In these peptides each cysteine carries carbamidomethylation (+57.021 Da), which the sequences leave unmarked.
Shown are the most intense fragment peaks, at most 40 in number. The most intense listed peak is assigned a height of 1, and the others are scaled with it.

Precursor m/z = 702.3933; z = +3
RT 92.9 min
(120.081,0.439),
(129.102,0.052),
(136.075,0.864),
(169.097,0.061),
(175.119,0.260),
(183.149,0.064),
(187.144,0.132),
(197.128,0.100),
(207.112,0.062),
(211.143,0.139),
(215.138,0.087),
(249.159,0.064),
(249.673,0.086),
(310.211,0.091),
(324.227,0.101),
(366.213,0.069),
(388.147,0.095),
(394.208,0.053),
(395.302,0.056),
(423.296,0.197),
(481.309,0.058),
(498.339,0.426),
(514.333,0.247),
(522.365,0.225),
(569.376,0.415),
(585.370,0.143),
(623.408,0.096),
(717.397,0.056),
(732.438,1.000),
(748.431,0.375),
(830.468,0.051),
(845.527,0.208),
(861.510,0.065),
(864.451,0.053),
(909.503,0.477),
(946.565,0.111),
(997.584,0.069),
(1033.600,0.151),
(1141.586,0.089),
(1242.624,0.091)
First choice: not identified
Neutral mass: 2104.158 Da

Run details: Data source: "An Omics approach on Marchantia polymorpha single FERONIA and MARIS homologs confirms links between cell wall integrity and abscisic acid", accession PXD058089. The sample originates from Marchantia polymorpha. Digestion was done with trypsin. Acquisition details: instrument Q Exactive Plus, fragmentation HCD.